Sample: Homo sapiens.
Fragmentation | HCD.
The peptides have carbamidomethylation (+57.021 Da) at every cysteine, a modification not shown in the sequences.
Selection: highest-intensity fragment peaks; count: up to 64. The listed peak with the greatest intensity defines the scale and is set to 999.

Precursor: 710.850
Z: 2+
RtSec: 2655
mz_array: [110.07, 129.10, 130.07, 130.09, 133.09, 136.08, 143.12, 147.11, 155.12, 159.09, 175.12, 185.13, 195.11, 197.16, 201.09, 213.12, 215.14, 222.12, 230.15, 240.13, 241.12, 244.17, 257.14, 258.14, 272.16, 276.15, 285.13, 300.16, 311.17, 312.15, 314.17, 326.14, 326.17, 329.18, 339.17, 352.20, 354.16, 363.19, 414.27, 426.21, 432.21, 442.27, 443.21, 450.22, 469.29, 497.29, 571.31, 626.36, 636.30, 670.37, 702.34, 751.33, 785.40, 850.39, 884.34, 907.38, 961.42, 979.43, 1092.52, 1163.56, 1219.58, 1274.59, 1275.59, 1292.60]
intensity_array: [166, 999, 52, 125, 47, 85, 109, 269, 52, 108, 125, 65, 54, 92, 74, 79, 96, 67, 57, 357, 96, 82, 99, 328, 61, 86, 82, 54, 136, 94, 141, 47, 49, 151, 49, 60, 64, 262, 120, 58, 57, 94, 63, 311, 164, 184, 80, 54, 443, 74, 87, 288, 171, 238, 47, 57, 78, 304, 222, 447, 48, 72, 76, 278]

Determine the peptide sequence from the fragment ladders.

Taking the precursor at m/z 710.850 with its charge of 2+, we get a neutral mass of 1419.685 Da.

y ladder as read from the C-terminus, with water plus a proton (19.018) as the base:
y1 147.11: +128.09 = K
y2 276.15: +129.04 = E
y3 363.19: +87.04 = S
y4 450.22: +87.03 = S
y5 636.30: +186.08 = W
y6 751.33: +115.03 = D
y7 850.39: +99.06 = V
y8 979.43: +129.04 = E
y9 1092.52: +113.09 = L/I
y10 1163.56: +71.04 = A
y11 1292.60: +129.04 = E
Remainder from the last y ion to MH+: 128.09 = K

b ladder from the N-terminus, baseline proton = 1.007:
b2 258.14: +257.13 = a gap consistent with A + W, or E + K, or R + T
b3 329.18: +71.04 = A
b4 442.27: +113.09 = L/I
b5 571.31: +129.04 = E
b6 670.37: +99.06 = V
b7 785.40: +115.03 = D
b? 1274.59: +489.19 = residues left unassigned
Subtract the last b ion from the whole peptide (MH+, less water): 128.09 = K

The spectrum matches KEALEVDWSSEK, whose calculated mass is 1419.688 Da. The steps do not tell L from I, so the letters chosen there are not shown by the ladders.

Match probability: 99%
Matched peaks:
* 129.10 = y1-H2O
* 130.09 = y1-NH3
* 147.11 = y1
* 159.09 = W immonium
* 185.13 = internal AL
* 201.09 = internal EA
* 230.15 = a2
* 240.13 = b2-H2O
* 241.12 = b2-NH3
* 258.14 = b2
* 276.15 = y2
* 311.17 = b3-H2O
* 312.15 = b3-NH3
* 314.17 = internal EAL
* 329.18 = b3
* 363.19 = y3
* 414.27 = a4
* 432.21 = y4-H2O
* 442.27 = b4
* 443.21 = internal EALE
* 450.22 = y4
* 571.31 = b5
* 636.30 = y5
* 670.37 = b6
* 751.33 = y6
* 785.40 = b7
* 850.39 = y7
* 961.42 = y8-H2O
* 979.43 = y8
* 1092.52 = y9
* 1163.56 = y10
* 1274.59 = b11
* 1275.59 = b11 13C
* 1292.60 = y11